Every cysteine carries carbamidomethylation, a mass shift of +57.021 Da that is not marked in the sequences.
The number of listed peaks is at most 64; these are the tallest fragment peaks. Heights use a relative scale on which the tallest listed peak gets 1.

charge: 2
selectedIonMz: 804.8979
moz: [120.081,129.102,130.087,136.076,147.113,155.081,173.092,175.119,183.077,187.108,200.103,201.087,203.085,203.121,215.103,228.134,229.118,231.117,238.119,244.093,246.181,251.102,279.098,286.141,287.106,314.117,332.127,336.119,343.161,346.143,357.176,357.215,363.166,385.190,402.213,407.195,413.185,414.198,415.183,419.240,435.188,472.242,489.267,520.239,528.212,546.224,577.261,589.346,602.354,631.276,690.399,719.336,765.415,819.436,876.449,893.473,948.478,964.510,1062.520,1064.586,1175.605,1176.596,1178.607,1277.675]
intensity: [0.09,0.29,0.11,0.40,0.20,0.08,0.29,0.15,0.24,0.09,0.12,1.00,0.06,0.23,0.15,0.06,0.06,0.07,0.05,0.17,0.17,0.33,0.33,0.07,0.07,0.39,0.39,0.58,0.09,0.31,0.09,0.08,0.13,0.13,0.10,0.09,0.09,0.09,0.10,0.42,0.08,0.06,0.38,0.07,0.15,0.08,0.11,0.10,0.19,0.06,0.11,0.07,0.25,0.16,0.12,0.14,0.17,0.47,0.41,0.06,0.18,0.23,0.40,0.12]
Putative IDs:
#1 EAMVDVAQYINEVK (confidence 0.99)
Modifications: none; Formula: C70H113N17O24S; Theoretical neutral mass: 1607.7865 Da; Matched intensity: 65%; Bond coverage: 11 of 13; Residues whose order the peaks leave open: E1-A2, N11-E12
Fragment annotation: b2+ (201.087); y8+ (964.510); immonium Y (136.076); y10+ (1178.607); b3+ (332.127); b3-H2O+ (314.117); y4+ (489.267); int(MVD) (346.143); a2+ (173.092); y1-H2O+ (129.102); y6+ (765.415); b2-H2O+ (183.077); int(MV-CO) (203.121); y1+ (147.113); y5+ (602.354); int(NE) (244.093); y2+ (246.181); int(VD) (215.103); b5-H2O+ (528.212); y7+ (893.473); int(AQY) (363.166); y7-NH3+ (876.449); int(AQ) (200.103); y11+ (1277.675); y1-NH3+ (130.087); int(DVAQ) (414.198); int(NEV) (343.161); b4-H2O+ (413.185); int(VD-CO) (187.108); int(INE) (357.176); y3-H2O+ (357.215); b5+ (546.224); int(MV) (231.117); int(YINE) (520.239); int(DVA) (286.141); y4-NH3+ (472.242); int(IN) (228.134); int(AM) (203.085); int(EV) (229.118)

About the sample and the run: Species in the dataset: Spodoptera frugiperda and Trichoplusia ni. Recorded for this sample: strain: Sf21; material: cells; extract: tryptic peptides, high pH reversed-phase prefractionated; method: MaxQuant Andromeda peak list, HCD FTMS. Proteolysis: trypsin. Processing: isotope clusters collapsed and converted to charge 1; other peaks left as measured.